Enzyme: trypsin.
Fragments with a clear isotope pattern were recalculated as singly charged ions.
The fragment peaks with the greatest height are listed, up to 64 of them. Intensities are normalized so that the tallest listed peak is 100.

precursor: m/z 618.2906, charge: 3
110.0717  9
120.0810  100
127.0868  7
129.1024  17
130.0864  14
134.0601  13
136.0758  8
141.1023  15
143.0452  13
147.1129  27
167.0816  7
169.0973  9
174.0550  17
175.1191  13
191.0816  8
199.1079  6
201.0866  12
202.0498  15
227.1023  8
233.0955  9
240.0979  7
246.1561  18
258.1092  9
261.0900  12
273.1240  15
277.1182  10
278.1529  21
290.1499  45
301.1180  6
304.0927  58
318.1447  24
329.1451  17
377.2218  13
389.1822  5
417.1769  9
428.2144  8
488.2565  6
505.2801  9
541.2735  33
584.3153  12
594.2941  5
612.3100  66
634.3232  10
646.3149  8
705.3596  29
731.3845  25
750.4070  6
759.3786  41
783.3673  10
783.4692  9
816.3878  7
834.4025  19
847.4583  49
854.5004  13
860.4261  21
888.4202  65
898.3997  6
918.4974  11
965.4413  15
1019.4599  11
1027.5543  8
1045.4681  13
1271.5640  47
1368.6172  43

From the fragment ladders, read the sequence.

For the precursor at m/z 618.2906 in charge state 3+, the neutral mass is 1851.850 Da.

Reading from the C-terminal end, the y series starts at water plus a proton (19.018):
y1 147.1129: +128.0951 = K
y2 278.1529: +131.0400 = M
y3 377.2218: +99.0689 = V
y4 505.2801: +128.0583 = Q
y5 634.3232: +129.0431 = E
y6 705.3596: +71.0364 = A
y7 834.4025: +129.0429 = E
y8 965.4413: +131.0388 = M
Last y ion to whole peptide (MH+): 887.42 = a stretch of undetermined residues

Reading the b ions from the N-terminus, with a proton (1.007) as the start:
b ion 541.2735: +540.2662 = a stretch of undetermined residues
b ion 612.3100: +71.0365 = A
b ion 759.3786: +147.0686 = F
b ion 888.4202: +129.0416 = E
b ion 1019.4599: +131.0397 = M

These singly charged ions give only part of the sequence: [540.2662 Da]AFEMEAEQVMK.

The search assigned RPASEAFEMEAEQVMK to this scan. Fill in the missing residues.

RPASE accounts for the 540.2662 gap (calc. 540.266).
Peptide mass: 1851.850 Da (calculated).

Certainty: 0.99
Peak annotations: 120.0810 F immonium, 129.1024 y1-H2O, 130.0864 y1-NH3, 141.1023 int PA-CO, 147.1129 y1, 169.0973 int PA, 201.0866 int EA, 233.0955 int EM-CO, 240.0979 int EQ-H2O, 258.1092 int EQ, 261.0900 int EM, 277.1182 int FE, 278.1529 y2, 329.1451 int AEQ, 377.2218 y3, 428.2144 int AEQV, 488.2565 y4-NH3, 505.2801 y4, 541.2735 b5, 584.3153 a6, 594.2941 b6-H2O, 612.3100 b6, 634.3232 y5, 705.3596 y6, 731.3845 a7, 759.3786 b7, 816.3878 y7-H2O, 834.4025 y7, 860.4261 a8, 888.4202 b8, 965.4413 y8, 1019.4599 b9